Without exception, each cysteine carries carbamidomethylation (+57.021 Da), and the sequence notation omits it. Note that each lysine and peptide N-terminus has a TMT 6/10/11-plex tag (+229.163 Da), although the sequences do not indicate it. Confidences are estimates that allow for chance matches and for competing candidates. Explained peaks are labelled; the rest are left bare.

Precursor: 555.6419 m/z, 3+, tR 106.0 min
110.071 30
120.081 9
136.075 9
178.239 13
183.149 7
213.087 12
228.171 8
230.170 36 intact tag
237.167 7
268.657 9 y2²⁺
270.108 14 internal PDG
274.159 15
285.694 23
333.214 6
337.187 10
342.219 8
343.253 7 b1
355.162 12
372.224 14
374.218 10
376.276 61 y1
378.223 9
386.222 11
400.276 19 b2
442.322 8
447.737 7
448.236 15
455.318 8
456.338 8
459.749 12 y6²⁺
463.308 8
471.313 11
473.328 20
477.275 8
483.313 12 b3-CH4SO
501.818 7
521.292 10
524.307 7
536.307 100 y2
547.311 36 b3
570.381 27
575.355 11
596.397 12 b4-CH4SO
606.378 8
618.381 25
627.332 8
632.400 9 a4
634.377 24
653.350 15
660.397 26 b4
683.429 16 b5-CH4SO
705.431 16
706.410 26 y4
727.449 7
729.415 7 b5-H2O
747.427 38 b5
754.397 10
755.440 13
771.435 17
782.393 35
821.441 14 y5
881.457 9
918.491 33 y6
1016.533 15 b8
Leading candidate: LGM[+15.9949]LSPDGICK (secure, 99%)
PTMs: oxidation on M3 | Chemical formula: C66[13C]8H127N15[15N]2O21S2 | Monoisotopic mass: 1663.9043 Da | Share of listed intensity explained: 48% | Protein: Fatty acid synthase (FASN, A0ABI7YDG3) | Location: 356-366 | Order taken from the database: none

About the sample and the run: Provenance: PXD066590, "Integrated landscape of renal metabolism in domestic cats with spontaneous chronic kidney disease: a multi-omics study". The sample comes from Felis catus. The sample: material: kidney medulla. Enzyme used for proteolysis: trypsin. The instrument in this experiment was Orbitrap Fusion Lumos.